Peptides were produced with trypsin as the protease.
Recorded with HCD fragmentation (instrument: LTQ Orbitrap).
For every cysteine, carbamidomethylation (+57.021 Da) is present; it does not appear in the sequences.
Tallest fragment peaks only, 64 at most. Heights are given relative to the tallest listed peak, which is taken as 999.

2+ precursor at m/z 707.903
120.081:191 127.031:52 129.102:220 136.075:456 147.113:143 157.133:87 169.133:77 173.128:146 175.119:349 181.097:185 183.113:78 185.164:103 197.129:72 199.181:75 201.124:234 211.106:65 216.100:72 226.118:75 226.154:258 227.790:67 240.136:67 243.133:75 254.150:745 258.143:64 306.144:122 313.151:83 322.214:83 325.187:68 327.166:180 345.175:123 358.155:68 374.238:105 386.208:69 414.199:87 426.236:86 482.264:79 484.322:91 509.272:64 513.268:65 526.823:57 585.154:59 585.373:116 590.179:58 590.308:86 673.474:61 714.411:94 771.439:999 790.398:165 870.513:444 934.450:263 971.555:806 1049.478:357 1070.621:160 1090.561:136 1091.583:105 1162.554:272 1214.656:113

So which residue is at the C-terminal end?
Residue: arginine (R).

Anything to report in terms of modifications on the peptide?
Modifications to report: none.

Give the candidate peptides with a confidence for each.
{"LSGSVTVGETPVLR": "99%"}

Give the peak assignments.
* 175.119 = y1+
* 484.322 = y4+
* 585.373 = y5+
* 714.411 = y6+
* 771.439 = y7+
* 870.513 = y8+
* 971.555 = y9+
* 1070.621 = y10+
* 1214.656 = y12+
* 201.124 = b2+
* 258.143 = b3+
* 345.175 = b4+
* 183.113 = b2-H2O+
* 240.136 = b3-H2O+
* 327.166 = b4-H2O+
* 426.236 = b5-H2O+
* 173.128 = a2+
* 169.133 = int. PV-CO
* 197.129 = int. PV

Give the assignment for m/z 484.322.
The ion observed at m/z 484.322 is y4+. It represents the last 4 residues (PVLR), charge 1+.

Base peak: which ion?
The peak at m/z 771.439 is assigned to y7+, which represents the last 7 residues (GETPVLR), charge 1+.